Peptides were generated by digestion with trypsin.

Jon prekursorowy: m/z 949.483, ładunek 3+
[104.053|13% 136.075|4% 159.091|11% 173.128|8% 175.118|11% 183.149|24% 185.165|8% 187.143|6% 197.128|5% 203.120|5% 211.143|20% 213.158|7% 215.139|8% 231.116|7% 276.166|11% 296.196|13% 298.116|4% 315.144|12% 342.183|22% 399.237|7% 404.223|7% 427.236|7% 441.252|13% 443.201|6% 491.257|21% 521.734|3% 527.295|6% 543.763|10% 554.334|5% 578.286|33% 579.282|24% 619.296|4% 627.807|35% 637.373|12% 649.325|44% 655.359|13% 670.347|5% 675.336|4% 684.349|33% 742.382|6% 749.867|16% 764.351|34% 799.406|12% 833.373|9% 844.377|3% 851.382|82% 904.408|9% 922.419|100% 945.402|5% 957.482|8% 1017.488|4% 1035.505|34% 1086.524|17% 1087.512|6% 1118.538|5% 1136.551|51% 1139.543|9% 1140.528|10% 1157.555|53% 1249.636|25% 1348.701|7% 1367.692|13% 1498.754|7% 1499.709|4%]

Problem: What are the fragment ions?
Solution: {"175.118": "y1 +R", "276.166": "y2 +T", "404.223": "y3 +Q", "491.257": "y4 +S", "578.286": "y5 +S", "649.325": "y6 +A", "764.351": "y7 +D", "851.382": "y8 +S", "922.419": "y9 +A", "1035.505": "y10 +L", "1136.551": "y11 +T", "1249.636": "y12 +I", "1348.701": "y13 +V", "213.158": "b2 +LV", "399.237": "b3 +W", "527.295": "b4 +Q", "655.359": "b5 +Q", "742.382": "b6 +S", "957.482": "b8 +SQ", "1086.524": "b9 +E", "1157.555": "b10 +A", "1367.692": "b12 +PI", "833.373": "y8-H2O", "904.408": "y9-H2O", "1017.488": "y10-H2O", "1118.538": "y11-H2O", "1139.543": "b10-H2O", "1140.528": "b10-NH3", "185.165": "a2", "183.149": "PI-CO internal", "187.143": "IT-CO internal", "197.128": "IT-H2O internal", "203.120": "MV-CO internal", "211.143": "PI internal", "215.139": "IT internal", "231.116": "MV internal", "315.144": "WQ internal", "342.183": "PIM internal", "441.252": "PIMV internal", "443.201": "WQQ internal", "554.334": "PIMVI internal", "104.053": "imm M", "159.091": "imm W", "579.282": "y5 iso1", "1087.512": "b9 iso1"}

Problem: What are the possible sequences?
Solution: LVWQQSSQEAPIMVITLASDASSQTR
Estimated confidence: 0.99
Alternatives: -

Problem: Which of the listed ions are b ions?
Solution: b2, b3, b4, b5, b6, b8, b9, b10 and b12.

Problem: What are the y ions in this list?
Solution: y1, y2, y3, y4, y5, y6, y7, y8, y9, y10, y11, y12 and y13.

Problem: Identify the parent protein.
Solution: Protein bassoon (Bsn, O88737, Mus musculus), residues 1548 to 1573.